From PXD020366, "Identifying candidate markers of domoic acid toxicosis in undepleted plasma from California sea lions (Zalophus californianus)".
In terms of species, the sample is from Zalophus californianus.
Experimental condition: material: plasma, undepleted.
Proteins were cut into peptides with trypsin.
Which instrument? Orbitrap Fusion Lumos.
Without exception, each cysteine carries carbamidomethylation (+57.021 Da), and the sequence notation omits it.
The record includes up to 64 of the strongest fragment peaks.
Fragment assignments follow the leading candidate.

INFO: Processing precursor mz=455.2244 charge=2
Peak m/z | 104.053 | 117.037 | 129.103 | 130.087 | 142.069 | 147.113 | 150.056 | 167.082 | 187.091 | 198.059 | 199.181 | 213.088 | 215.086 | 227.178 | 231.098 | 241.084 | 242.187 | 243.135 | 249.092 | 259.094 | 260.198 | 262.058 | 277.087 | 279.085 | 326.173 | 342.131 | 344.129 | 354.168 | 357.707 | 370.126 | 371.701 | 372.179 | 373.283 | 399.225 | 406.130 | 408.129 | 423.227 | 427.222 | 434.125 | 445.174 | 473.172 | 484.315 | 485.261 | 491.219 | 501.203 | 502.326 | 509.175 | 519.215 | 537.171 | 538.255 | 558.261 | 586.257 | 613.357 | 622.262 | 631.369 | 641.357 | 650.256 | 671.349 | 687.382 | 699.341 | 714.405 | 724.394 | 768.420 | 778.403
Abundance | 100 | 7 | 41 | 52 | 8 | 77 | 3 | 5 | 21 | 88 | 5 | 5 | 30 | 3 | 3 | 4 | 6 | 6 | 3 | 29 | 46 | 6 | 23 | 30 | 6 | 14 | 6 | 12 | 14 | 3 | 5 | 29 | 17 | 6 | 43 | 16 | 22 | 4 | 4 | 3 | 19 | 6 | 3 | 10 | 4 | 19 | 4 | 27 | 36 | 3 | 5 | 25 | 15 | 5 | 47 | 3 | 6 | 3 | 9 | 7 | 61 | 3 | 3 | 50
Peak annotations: M immonium (104.05); y1 (147.11); y6-CH4SO (714.41); y1-NH3 (130.09); y6 (778.40); y5 (631.37); y2 (260.20); internal M(+15.99)EE (406.13); y1-H2O (129.10); b4 (537.17); b2-CH4SO (215.09); b2 (279.09); internal EEI (372.18); internal EE (259.09); internal M(+15.99)EEI (519.22); b5-CH4SO (586.26); internal M(+15.99)E (277.09); parent-CH4SO++ (423.23); b4-CH4SO (473.17); y4 (502.33); y3 (373.28); b3 (408.13); y5-H2O (613.36); internal EEI-H2O (354.17); b6-CH4SO (699.34); b3-CH4SO (344.13); y2-H2O (242.19); internal EI (243.14); b5 (650.26); y4-H2O (484.32); internal II-CO (199.18); a5 (622.26); internal EE-H2O (241.08); a4 (509.18); internal M(+15.99)E-CO (249.09); internal EEII (485.26); internal II (227.18); internal EE-CO (231.10)
Matches:
1) MM(+15.99)EEIIK: 95%
Error: -0.5 ppm | Cleavages seen: 6 of 6 | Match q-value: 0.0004